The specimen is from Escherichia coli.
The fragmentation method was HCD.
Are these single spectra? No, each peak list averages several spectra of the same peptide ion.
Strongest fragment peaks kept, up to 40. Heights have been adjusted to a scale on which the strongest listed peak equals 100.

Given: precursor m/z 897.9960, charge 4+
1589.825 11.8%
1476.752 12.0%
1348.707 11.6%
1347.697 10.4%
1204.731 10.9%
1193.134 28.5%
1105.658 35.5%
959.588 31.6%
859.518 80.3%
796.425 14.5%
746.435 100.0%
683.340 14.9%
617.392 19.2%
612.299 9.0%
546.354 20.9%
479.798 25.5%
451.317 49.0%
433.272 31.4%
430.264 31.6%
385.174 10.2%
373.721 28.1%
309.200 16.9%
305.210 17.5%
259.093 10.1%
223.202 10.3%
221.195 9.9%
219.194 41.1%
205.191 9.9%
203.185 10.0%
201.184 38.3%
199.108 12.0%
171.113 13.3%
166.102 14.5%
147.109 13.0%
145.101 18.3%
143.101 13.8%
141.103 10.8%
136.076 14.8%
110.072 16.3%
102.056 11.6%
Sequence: (itraq8)-QIAEIVFVPTGENLAIIEHTDVDESLK(itraq8)
P(correct): 0.90
Mods: an iTRAQ 8-plex tag on the N-terminus and an iTRAQ 8-plex tag on K27
Calculated mass: 3587.9548 Da
Cleavages seen: 11 of 26
Species: Escherichia coli
Residues whose order the peaks leave open: V6-F7, P9-I16, H19-L26
Fragment annotation: {"451.317": "y1", "1347.697": "y9", "1476.752": "y10", "1589.825": "y11", "1193.134": "y19++", "433.272": "b1", "546.354": "b2", "617.392": "b3", "746.435": "b4", "859.518": "b5", "1105.658": "b7", "1204.731": "b8", "171.113": "internal PT-CO", "199.108": "internal PT", "385.174": "internal PTGE", "612.299": "internal PTGENL", "102.056": "imm. E", "110.072": "imm. H", "305.210": "intact tag", "1348.707": "y9 iso1"}